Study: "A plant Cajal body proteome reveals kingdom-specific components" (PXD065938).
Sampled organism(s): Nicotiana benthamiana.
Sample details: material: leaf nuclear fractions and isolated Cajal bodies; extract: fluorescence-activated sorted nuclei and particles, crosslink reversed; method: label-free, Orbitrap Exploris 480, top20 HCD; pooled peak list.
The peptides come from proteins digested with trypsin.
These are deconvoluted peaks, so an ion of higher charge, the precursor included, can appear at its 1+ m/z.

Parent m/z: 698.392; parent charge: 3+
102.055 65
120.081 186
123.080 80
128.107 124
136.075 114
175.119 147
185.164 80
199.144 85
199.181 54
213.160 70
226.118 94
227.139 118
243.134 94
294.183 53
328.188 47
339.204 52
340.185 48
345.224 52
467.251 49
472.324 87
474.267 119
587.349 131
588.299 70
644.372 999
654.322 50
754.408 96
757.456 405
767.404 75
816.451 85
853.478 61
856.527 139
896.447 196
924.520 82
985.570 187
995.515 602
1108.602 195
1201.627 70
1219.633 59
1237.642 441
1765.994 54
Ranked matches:
* TTSNHLIEVIEVLGIEAVR: 99%
Modifications: none
Molecular formula: C92H157N25O30
Calculated mass: 2092.1528 Da
Bonds covered: 12 of 18
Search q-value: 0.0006
Identified fragments: immonium E (102.055), y1 (175.119), int. VI-28 (185.164), int. VI (213.160), int. IE (243.134), y5(2+) (294.183), y3 (345.224), y4 (474.267), y5 (587.349), y6 (644.372), b6 (654.322), y7 (757.456), b7 (767.404), y8 (856.527), b8 (896.447), y9 (985.570), b9 (995.515), b10 (1108.602), b11-18 (1219.633), b11 (1237.642)